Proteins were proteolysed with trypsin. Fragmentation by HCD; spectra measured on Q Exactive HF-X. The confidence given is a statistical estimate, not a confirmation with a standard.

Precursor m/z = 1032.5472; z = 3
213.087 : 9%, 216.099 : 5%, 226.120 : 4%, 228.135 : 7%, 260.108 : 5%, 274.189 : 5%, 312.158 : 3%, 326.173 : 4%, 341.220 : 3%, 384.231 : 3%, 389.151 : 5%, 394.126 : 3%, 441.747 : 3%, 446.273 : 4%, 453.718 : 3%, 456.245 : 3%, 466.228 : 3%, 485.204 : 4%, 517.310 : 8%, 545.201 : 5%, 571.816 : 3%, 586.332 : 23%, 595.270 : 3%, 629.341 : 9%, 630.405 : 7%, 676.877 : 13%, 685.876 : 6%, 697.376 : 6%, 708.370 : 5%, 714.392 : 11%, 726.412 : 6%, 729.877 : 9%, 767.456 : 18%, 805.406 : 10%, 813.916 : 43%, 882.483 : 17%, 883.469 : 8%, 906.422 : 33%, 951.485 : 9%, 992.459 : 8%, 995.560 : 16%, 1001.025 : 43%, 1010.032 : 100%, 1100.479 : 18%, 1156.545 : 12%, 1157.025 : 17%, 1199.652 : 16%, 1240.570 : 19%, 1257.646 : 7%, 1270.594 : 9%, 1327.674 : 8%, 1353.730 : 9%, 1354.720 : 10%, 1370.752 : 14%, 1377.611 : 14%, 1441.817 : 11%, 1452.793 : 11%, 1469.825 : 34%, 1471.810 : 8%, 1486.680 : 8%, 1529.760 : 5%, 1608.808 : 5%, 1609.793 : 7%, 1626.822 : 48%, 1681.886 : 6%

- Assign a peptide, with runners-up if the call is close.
  QMELEIRPLFLVPDTNGFIDHLASLAR, probability 99%

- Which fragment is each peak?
  y_4 = 446.273; y_5 = 517.310; y_6 = 630.405; y_7 = 767.456; y_7++ = 384.231; y_8 = 882.483; y_8++ = 441.747; y_9 = 995.560; y_10++ = 571.816; y_11 = 1199.652; y_14 = 1529.760; y_15 = 1626.822; y_15++ = 813.916; b_2 = 260.108; b_3 = 389.151; b_10 = 1257.646; b_10++ = 629.341; b_11 = 1370.752; b_11++ = 685.876; b_12 = 1469.825; b_14 = 1681.886; y_15-H2O = 1608.808; y_15-NH3 = 1609.793; y_15-NH3++ = 805.406; b_4-NH3 = 485.204; b_11-NH3 = 1353.730; b_11-H2O++ = 676.877; b_12-NH3 = 1452.793; b_12-H2O++ = 726.412; b_15-NH3++ = 883.469; a_12 = 1441.817; int PD = 213.087; int TN = 216.099; int VPD = 312.158

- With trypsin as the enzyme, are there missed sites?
  None present.

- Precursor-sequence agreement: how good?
  Computed m/z 1032.5497, giving -2.5 ppm error.